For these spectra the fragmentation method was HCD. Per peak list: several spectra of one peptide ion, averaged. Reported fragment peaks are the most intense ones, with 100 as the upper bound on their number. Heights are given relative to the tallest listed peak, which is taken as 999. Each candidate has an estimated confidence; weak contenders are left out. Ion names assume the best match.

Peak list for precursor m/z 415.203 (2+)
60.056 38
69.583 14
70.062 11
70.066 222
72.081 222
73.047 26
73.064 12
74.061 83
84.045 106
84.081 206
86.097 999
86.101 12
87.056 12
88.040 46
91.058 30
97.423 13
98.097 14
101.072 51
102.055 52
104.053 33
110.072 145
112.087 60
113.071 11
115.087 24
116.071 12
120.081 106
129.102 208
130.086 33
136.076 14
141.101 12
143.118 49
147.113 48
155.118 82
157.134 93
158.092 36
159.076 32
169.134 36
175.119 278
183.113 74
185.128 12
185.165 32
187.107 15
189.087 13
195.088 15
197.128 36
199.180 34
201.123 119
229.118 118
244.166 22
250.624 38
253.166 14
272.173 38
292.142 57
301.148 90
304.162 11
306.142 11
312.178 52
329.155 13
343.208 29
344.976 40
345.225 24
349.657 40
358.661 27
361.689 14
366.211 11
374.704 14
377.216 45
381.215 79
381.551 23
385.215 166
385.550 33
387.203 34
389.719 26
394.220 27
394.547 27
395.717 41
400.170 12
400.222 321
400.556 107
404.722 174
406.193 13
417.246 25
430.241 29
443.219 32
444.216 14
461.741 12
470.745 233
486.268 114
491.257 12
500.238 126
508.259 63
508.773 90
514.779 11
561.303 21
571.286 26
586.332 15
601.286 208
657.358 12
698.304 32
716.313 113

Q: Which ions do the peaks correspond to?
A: [(74.061, "imm T"), (86.097, "imm L/I"), (88.040, "imm D"), (104.053, "imm M"), (110.072, "imm H"), (112.087, "imm R-17"), (158.092, "y1-17"), (175.119, "y1"), (201.123, "a2"), (229.118, "b2"), (250.624, "y4^2"), (292.142, "y5-18^2"), (301.148, "y5^2"), (312.178, "y2"), (349.657, "y6-18^2"), (358.661, "y6^2"), (406.193, "parent-18^2"), (443.219, "y3"), (444.216, "y3 isotope"), (500.238, "y4"), (601.286, "y5"), (698.304, "y6-18"), (716.313, "y6")]

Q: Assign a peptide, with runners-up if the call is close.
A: LDTGMHR
Posterior probability: 0.99
Alternatives: none

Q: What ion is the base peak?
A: m/z 86.097 is assigned as imm L/I, that is, the immonium ion of leucine or isoleucine.